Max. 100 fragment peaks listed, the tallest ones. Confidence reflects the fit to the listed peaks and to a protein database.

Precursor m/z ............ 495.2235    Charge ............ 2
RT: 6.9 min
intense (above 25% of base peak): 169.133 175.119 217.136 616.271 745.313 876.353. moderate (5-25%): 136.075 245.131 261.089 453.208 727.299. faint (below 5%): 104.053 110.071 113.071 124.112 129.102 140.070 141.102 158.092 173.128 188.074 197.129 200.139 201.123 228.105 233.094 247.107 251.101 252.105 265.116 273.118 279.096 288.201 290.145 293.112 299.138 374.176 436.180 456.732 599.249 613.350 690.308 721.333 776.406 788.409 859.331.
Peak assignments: 175.119: y1 +R; 290.145: y2 +D; 453.208: y3 +Y; 616.271: y4 +Y; 745.313: y5 +E; 876.353: y6 +M; 245.131: b2 +LM; 374.176: b3 +E; 158.092: y1-17; 273.118: y2-17; 436.180: y3-17; 599.249: y4-17; 727.299: y5-18; 859.331: y6-17; 217.136: a2; 233.094: int. ME-28; 251.101: int. YD-28; 261.089: int. ME; 265.116: int. EY-28; 279.096: int. YD; 293.112: int. EY; 104.053: immonium M; 136.075: immonium Y
Assignment: LMEYYDR - confident
Molecular formula: C44H64N10O14S
Matched intensity: 78%
Bond coverage: 6 of 6
Precursor neutral mass: 988.432 Da

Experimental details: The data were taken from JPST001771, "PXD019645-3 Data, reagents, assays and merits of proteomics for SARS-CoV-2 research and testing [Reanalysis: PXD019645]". The study provides deep proteomes of cell line models used in SARS-CoV-2 research (Calu-3, Caco-2, ACE2-transfected A549, Vero E6) and follows proteome changes upon SARS-CoV-2 infection of Vero E6 cells. It also builds spectral libraries for DIA and PRM assays of viral proteins. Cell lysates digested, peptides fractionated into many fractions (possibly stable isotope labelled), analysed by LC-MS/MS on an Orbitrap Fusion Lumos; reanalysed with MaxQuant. Digestion was done with trypsin. Source instrument: Orbitrap Fusion Lumos.